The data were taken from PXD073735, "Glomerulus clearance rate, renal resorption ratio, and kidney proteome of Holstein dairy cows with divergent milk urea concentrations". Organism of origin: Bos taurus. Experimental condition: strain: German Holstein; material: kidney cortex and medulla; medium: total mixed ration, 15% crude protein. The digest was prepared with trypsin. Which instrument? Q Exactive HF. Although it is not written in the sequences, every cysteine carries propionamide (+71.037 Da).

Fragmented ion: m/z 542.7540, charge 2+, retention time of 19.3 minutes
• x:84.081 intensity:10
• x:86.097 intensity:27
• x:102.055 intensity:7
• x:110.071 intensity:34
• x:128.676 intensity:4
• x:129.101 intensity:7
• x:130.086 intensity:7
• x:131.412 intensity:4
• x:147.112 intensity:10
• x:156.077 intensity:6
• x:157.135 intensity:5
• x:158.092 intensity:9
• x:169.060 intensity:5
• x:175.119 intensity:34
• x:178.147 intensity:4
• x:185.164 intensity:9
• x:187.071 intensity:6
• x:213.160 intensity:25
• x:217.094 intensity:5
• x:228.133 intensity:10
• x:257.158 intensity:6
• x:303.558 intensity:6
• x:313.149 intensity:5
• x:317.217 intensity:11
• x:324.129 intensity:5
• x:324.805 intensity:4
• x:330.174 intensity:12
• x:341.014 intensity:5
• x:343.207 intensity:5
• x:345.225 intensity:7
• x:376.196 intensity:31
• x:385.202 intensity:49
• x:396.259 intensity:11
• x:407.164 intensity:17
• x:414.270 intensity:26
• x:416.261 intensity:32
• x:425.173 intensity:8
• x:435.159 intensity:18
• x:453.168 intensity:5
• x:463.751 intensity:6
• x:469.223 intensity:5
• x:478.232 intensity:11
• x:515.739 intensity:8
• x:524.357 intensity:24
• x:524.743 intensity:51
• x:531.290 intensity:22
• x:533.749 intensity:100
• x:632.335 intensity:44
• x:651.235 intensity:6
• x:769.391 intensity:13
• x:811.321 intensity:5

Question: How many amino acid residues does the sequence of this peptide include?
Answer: Residues: 10.

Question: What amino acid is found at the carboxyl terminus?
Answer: Arginine (R).

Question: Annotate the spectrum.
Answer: y1 at 175.119 | y3 at 345.225 | y4 at 416.261 | y5 at 531.290 | y6 at 632.335 | y7 at 769.391 | y7++ at 385.202 | y9++ at 478.232 | b2 at 187.071 | b4 at 453.168 | b8 at 811.321 | y1-NH3 at 158.092 | y2-NH3 at 257.158 | y7-H2O++ at 376.196 | y9-H2O++ at 469.223 | b2-H2O at 169.060 | b4-H2O at 435.159 | b6-H2O at 651.235 | a1 at 102.055 | prec-H2O++ at 533.749 | GEH internal at 324.129 | immonium H at 110.071

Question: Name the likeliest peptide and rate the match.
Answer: EGEHTDAAVR
Conf.: 0.99

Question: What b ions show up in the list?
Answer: b2, b4 and b8.

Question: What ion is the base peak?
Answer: Peak m/z 533.749 -> prec-H2O++: the whole peptide after loss of water.

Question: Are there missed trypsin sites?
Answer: Missed cleavages: none.

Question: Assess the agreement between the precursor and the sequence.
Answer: Calc. m/z 542.7545, error -1.0 ppm.